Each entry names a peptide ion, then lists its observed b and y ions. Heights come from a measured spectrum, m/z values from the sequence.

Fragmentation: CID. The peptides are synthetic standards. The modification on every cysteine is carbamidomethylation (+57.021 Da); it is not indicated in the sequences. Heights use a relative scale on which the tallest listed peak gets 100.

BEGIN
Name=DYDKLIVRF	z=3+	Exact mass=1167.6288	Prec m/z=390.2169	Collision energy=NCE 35
- 166.086 | 4 <y1>;
- 211.132 | 3 <y3(2+)>;
- 261.613 | 2 <b4(2+)>;
- 267.674 | 7 <y4(2+)>;
- 279.098 | 11 <b2>;
- 318.155 | 5 <b5(2+)>;
- 322.187 | 5 <y2>;
- 324.216 | 1 <y5(2+)>;
- 374.697 | 11 <b6(2+)>;
- 421.256 | 50 <y3>;
- 424.232 | 2 <b7(2+)>;
- 445.777 | 100 <y7(2+)>;
- 502.282 | 3 <b8(2+)>;
- 522.219 | 3 <b4>;
- 527.308 | 2 <y8(2+)>;
- 534.340 | 9 <y4>;
- 635.304 | 15 <b5>;
- 647.424 | 1 <y5>;
- 748.388 | 1 <b6>
END

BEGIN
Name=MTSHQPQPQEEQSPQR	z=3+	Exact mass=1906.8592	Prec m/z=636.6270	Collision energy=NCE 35
- 200.619 | 1 <y3(2+)>;
- 233.095 | 1 <b2>;
- 293.126 | 1 <b5(2+)>;
- 303.178 | 1 <y2>;
- 308.164 | 1 <y5(2+)>;
- 320.127 | 1 <b3>;
- 341.652 | 1 <b6(2+)>;
- 372.685 | 1 <y6(2+)>;
- 400.230 | 10 <y3>;
- 405.682 | 8 <b7(2+)>;
- 437.207 | 1 <y7(2+)>;
- 454.208 | 2 <b8(2+)>;
- 457.186 | 2 <b4>;
- 487.262 | 11 <y4>;
- 501.236 | 1 <y8(2+)>;
- 518.237 | 10 <b9(2+)>;
- 549.762 | 100 <y9(2+)>;
- 582.759 | 10 <b10(2+)>;
- 585.245 | 10 <b5>;
- 615.321 | 12 <y5>;
- 647.280 | 3 <b11(2+)>;
- 662.318 | 8 <y11(2+)>;
- 682.298 | 2 <b6>;
- 711.309 | 9 <b12(2+)>;
- 726.347 | 2 <y12(2+)>;
- 744.363 | 9 <y6>;
- 754.825 | 9 <b13(2+)>;
- 803.352 | 1 <b14(2+)>;
- 810.356 | 53 <b7>;
- 838.393 | 9 <y14(2+)>;
- 867.381 | 4 <b15(2+)>;
- 873.406 | 13 <y7>;
- 888.917 | 7 <y15(2+)>;
- 907.409 | 1 <b8>;
- 1001.465 | 2 <y8>;
- 1035.468 | 1 <b9>;
- 1098.517 | 13 <y9>;
- 1164.510 | 1 <b10>;
- 1226.576 | 1 <y10>;
- 1293.553 | 1 <b11>;
- 1421.611 | 1 <b12>
END

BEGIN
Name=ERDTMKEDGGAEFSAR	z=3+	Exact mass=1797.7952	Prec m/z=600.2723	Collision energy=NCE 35
- 175.119 | 14 <y1>;
- 201.093 | 6 <b3(2+)>;
- 246.156 | 23 <y2>;
- 251.616 | 3 <b4(2+)>;
- 286.151 | 9 <b2>;
- 305.153 | 3 <y5(2+)>;
- 317.137 | 11 <b5(2+)>;
- 333.188 | 18 <y3>;
- 369.182 | 8 <y7(2+)>;
- 381.184 | 10 <b6(2+)>;
- 401.178 | 13 <b3>;
- 445.705 | 39 <b7(2+)>;
- 455.207 | 6 <y9(2+)>;
- 480.257 | 55 <y4>;
- 502.226 | 23 <b4>;
- 503.219 | 100 <b8(2+)>;
- 519.728 | 13 <y10(2+)>;
- 560.240 | 20 <b10(2+)>;
- 609.299 | 43 <y5>;
- 633.266 | 45 <b5>;
- 649.296 | 3 <y12(2+)>;
- 660.280 | 13 <b12(2+)>;
- 680.336 | 29 <y6>;
- 699.820 | 18 <y13(2+)>;
- 733.814 | 5 <b13(2+)>;
- 737.358 | 25 <y7>;
- 761.361 | 34 <b6>;
- 777.330 | 17 <b14(2+)>;
- 794.379 | 84 <y8>;
- 812.849 | 17 <b15(2+)>;
- 835.384 | 8 <y15(2+)>;
- 890.404 | 7 <b7>;
- 909.406 | 45 <y9>;
- 1005.431 | 2 <b8>;
- 1038.449 | 15 <y10>;
- 1062.452 | 1 <b9>;
- 1190.511 | 1 <b11>;
- 1297.584 | 1 <y12>
END

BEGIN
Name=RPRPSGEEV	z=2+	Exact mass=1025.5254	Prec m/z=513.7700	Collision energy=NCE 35
- 247.129 | 1 <y2>;
- 254.161 | 37 <b2>;
- 297.677 | 4 <b5(2+)>;
- 326.188 | 4 <b6(2+)>;
- 387.193 | 1 <y7(2+)>;
- 390.709 | 48 <b7(2+)>;
- 410.262 | 13 <b3>;
- 433.193 | 2 <y4>;
- 455.230 | 100 <b8(2+)>;
- 507.315 | 1 <b4>;
- 594.347 | 1 <b5>;
- 617.278 | 22 <y6>;
- 651.369 | 1 <b6>;
- 773.379 | 29 <y7>;
- 780.411 | 1 <b7>;
- 870.432 | 21 <y8>;
- 909.454 | 1 <b8>
END

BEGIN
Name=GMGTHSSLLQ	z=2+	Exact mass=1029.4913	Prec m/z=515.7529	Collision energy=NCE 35
- 147.076 | 5 <y1>;
- 189.069 | 1 <b2>;
- 246.091 | 1 <b3>;
- 260.160 | 12 <y2>;
- 329.634 | 1 <b7(2+)>;
- 342.687 | 1 <y6(2+)>;
- 347.138 | 1 <b4>;
- 373.245 | 2 <y3>;
- 386.176 | 1 <b8(2+)>;
- 393.211 | 2 <y7(2+)>;
- 421.722 | 5 <y8(2+)>;
- 442.718 | 5 <b9(2+)>;
- 460.277 | 1 <y4>;
- 484.197 | 4 <b5>;
- 487.242 | 2 <y9(2+)>;
- 547.309 | 2 <y5>;
- 571.229 | 1 <b6>;
- 658.261 | 2 <b7>;
- 684.367 | 2 <y6>;
- 771.345 | 23 <b8>;
- 785.415 | 1 <y7>;
- 842.437 | 6 <y8>;
- 884.429 | 100 <b9>
END

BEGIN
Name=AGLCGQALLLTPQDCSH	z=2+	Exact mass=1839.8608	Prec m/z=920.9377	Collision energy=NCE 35
- 402.181 | 2 <b4>;
- 403.139 | 3 <y3>;
- 459.202 | 2 <b5>;
- 479.208 | 1 <y8(2+)>;
- 518.166 | 10 <y4>;
- 587.261 | 5 <b6>;
- 592.292 | 1 <y10(2+)>;
- 646.225 | 3 <y5>;
- 658.298 | 7 <b7>;
- 720.351 | 2 <y13(2+)>;
- 743.278 | 100 <y6>;
- 771.382 | 17 <b8>;
- 800.366 | 8 <y14(2+)>;
- 844.325 | 99 <y7>;
- 884.466 | 33 <b9>;
- 885.419 | 25 <y16(2+)>;
- 957.409 | 33 <y8>;
- 997.550 | 51 <b10>;
- 1070.494 | 36 <y9>;
- 1098.598 | 37 <b11>;
- 1183.578 | 14 <y10>;
- 1195.650 | 2 <b12>;
- 1254.615 | 8 <y11>;
- 1323.709 | 9 <b13>;
- 1382.673 | 1 <y12>;
- 1438.736 | 3 <b14>;
- 1439.695 | 5 <y13>;
- 1598.766 | 2 <b15>;
- 1599.725 | 1 <y14>;
- 1685.799 | 1 <b16>
END

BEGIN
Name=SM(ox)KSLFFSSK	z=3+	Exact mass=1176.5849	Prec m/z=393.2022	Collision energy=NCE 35
- 147.113 | 3 <y1>;
- 161.092 | 1 <y3(2+)>;
- 182.088 | 1 <b3(2+)>;
- 225.604 | 5 <b4(2+)>;
- 234.626 | 30 <y4(2+)>;
- 282.147 | 8 <b5(2+)>;
- 308.160 | 40 <y5(2+)>;
- 321.177 | 40 <y3>;
- 355.681 | 26 <b6(2+)>;
- 363.170 | 4 <b3>;
- 364.703 | 5 <y6(2+)>;
- 408.219 | 1 <y7(2+)>;
- 429.215 | 5 <b7(2+)>;
- 450.202 | 8 <b4>;
- 468.245 | 100 <y4>;
- 472.266 | 28 <y8(2+)>;
- 472.731 | 28 <b8(2+)>;
- 545.784 | 30 <y9(2+)>;
- 563.286 | 17 <b5>;
- 615.314 | 32 <y5>;
- 710.354 | 11 <b6>;
- 728.398 | 1 <y6>;
- 815.430 | 1 <y7>;
- 857.423 | 1 <b7>;
- 944.455 | 1 <b8>
END

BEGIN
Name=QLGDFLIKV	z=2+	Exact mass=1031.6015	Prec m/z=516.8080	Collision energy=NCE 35
- 242.150 | 20 <b2>;
- 246.181 | 100 <y2>;
- 299.171 | 1 <b3>;
- 310.213 | 1 <y5(2+)>;
- 359.265 | 32 <y3>;
- 367.726 | 1 <y6(2+)>;
- 396.237 | 12 <y7(2+)>;
- 414.198 | 2 <b4>;
- 452.779 | 1 <y8(2+)>;
- 458.269 | 11 <b8(2+)>;
- 472.349 | 26 <y4>;
- 561.267 | 1 <b5>;
- 619.418 | 23 <y5>;
- 674.351 | 7 <b6>;
- 734.445 | 4 <y6>;
- 787.435 | 38 <b7>;
- 791.466 | 52 <y7>;
- 904.550 | 2 <y8>;
- 915.530 | 2 <b8>
END

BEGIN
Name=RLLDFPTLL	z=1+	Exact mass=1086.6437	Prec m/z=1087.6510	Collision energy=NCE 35
- 346.234 | 1 <y3>;
- 383.277 | 5 <b3>;
- 443.286 | 2 <y4>;
- 498.303 | 100 <b4>;
- 590.355 | 1 <y5>;
- 645.372 | 12 <b5>;
- 705.382 | 1 <y6>;
- 742.425 | 1 <b6>;
- 818.466 | 1 <y7>;
- 843.472 | 4 <b7>;
- 931.550 | 1 <y8>;
- 956.556 | 11 <b8>
END